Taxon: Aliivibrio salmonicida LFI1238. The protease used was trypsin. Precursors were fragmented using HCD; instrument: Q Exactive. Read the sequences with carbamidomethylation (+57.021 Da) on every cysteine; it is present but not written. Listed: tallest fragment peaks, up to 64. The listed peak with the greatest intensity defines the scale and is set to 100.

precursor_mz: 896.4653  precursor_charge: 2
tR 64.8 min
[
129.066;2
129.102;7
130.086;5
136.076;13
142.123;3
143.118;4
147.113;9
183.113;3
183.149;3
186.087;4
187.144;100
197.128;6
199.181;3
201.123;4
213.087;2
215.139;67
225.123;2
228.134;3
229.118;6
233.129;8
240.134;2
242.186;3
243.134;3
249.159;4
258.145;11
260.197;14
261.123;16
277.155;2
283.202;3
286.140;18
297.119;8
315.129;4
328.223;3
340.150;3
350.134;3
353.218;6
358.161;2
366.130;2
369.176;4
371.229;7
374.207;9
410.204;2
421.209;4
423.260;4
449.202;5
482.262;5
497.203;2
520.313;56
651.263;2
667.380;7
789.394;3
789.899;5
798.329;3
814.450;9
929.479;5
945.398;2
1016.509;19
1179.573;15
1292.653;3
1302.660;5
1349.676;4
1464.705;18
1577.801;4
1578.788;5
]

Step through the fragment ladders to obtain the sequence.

Precursor neutral mass is 1790.916 Da (m/z 896.4653, charge state 2+).

y series read C-terminus first; origin at water plus a proton (19.018):
y1 147.113: +128.095 = K
y2 260.197: +113.084 = L/I
y3 423.260: +163.063 = Y
y4 520.313: +97.053 = P
y5 667.380: +147.067 = F
y6 814.450: +147.070 = F
y7 929.479: +115.029 = D
y8 1016.509: +87.030 = S
y9 1179.573: +163.064 = Y
y10 1292.653: +113.080 = L/I
y11 1349.676: +57.023 = G
y12 1464.705: +115.029 = a gap consistent with D
y13 1577.801: +113.096 = L/I
Remaining mass between the last y ion and MH+: 214.12 = a gap that could be L/I + T

b series (read from the N-terminus; start 1.007, a proton):
b2 215.139: +214.132 = a gap that could be L/I + T
b3 328.223: +113.084 = L/I

From these steps alone: <gap 214.132>L<gap 115.029>GLYSDFFPYLK. L = Leu or Ile.

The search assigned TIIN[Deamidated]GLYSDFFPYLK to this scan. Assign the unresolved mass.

- TI: calculated 214.132, observed 214.132
- N[Deamidated]: calculated 115.027, observed 115.029
The peptide's calculated mass is 1790.913 Da.

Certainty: 0.99
Peaks accounted for:
  147.11 y1+
  260.20 y2+
  423.26 y3+
  520.31 y4+
  667.38 y5+
  814.45 y6+
  929.48 y7+
  1016.51 y8+
  1179.57 y9+
  1292.65 y10+
  1349.68 y11+
  1464.71 y12+
  1577.80 y13+
  789.39 y13++
  215.14 b2+
  328.22 b3+
  129.10 y1-H2O+
  130.09 y1-NH3+
  242.19 y2-H2O+
  197.13 b2-H2O+
  482.26 b5-H2O+
  187.14 a2+
  201.12 internal-IN[Deamidated]-CO
  229.12 internal-IN[Deamidated]
  233.13 internal-PY-CO
  249.16 internal-LY-CO
  261.12 internal-PY
  277.16 internal-LY
  286.14 internal-IN[Deamidated]G
  350.13 internal-SDF
  366.13 internal-YSD
  374.21 internal-PYL
  421.21 internal-GLYS
  449.20 internal-N[Deamidated]GLY
  497.20 internal-SDFF
  136.08 immonium Y
  789.90 y13++ iso1